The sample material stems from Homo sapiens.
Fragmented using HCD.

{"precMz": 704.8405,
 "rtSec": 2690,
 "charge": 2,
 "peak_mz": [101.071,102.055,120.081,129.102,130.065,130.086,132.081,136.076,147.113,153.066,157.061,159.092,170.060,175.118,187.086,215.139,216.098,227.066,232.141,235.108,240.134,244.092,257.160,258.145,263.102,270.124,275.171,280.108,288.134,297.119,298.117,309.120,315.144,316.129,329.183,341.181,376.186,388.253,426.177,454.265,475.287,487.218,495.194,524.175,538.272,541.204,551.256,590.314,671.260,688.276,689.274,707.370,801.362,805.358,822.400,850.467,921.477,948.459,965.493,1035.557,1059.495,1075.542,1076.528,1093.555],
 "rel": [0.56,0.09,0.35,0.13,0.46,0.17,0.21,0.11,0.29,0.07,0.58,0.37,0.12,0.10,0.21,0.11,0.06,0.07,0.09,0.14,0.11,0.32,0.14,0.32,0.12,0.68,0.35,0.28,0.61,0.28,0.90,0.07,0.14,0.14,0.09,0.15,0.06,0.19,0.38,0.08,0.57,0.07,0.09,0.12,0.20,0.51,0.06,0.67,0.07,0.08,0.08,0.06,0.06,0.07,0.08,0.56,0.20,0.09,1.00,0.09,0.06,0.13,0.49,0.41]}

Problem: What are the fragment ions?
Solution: 101.071 -> immonium Q, 102.055 -> a1, 120.081 -> immonium F, 129.102 -> y1-18, 130.086 -> y1-17, 147.113 -> y1, 159.092 -> immonium W, 216.098 -> QD-28 internal, 235.108 -> DF-28 internal, 244.092 -> QD internal, 257.160 -> y2-18, 258.145 -> y2-17, 263.102 -> DF internal, 275.171 -> y2, 288.134 -> a2, 298.117 -> b2-18, 315.144 -> WQ internal, 316.129 -> b2, 329.183 -> SLQ internal, 376.186 -> DFL internal, 388.253 -> y3, 426.177 -> b3-18, 475.287 -> y4, 538.272 -> y9-18(2+), 541.204 -> b4-18, 590.314 -> y5, 688.276 -> b5-18, 801.362 -> b6-18, 850.467 -> y7, 948.459 -> y8-17, 965.493 -> y8, 1075.542 -> y9-18, 1076.528 -> y9-17, 1093.555 -> y9

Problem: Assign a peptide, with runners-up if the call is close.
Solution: EWQDFLDSLQK [secure]

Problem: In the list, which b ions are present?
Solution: b2.

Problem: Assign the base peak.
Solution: What appears at m/z 965.493 is y8, namely the last 8 residues (DFLDSLQK), charge 1+.

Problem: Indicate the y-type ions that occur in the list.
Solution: y1, y2, y3, y4, y5, y7, y8 and y9.

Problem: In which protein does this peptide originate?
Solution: Nucleolar protein 16 (NOP16, Q9Y3C1), residues 162 to 172.